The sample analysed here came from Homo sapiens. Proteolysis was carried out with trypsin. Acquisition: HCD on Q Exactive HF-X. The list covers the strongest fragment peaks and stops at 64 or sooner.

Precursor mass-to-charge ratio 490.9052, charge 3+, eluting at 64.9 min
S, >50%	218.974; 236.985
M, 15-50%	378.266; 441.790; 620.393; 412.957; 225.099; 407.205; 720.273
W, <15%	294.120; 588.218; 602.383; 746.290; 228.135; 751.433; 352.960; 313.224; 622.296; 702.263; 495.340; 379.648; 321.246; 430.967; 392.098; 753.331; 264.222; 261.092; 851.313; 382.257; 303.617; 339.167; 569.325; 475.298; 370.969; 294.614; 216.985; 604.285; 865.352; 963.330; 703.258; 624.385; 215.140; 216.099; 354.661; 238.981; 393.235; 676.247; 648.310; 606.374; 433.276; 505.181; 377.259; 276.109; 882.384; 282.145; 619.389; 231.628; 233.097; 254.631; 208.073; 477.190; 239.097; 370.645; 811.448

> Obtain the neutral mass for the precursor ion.
The neutral mass is 1469.694 Da, from (m/z − 1.00728) × 3.

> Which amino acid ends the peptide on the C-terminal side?
Lysine, i.e. K.

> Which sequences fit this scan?
SHS[Phospho]ITNMEIGGLK[Label:2H(4)] - 0.98

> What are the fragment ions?
264.222: y2; 321.246: y3; 378.266: y4; 620.393: y6; 751.433: y7; 225.099: b2; 392.098: b3; 505.181: b4; 303.617: b5²⁺; 720.273: b6; 851.313: b7; 602.383: y6-H2O; 294.120: b3-H3PO4; 407.205: b4-H3PO4; 588.218: b5-H2O; 254.631: b5-H3PO4²⁺; 294.614: b5-H2O²⁺; 622.296: b6-H3PO4; 702.263: b6-H2O; 753.331: b7-H3PO4; 882.384: b8-H3PO4; 963.330: b8-NH3; 477.190: a4; 228.135: internal IGG

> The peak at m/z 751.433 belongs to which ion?
The annotation at m/z 751.433 is y7, which stands for the last 7 residues (MEIGGLK), charge 1+.

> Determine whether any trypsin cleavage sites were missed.
Missed sites: 0.

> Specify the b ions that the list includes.
b2, b3, b4, b5, b6 and b7.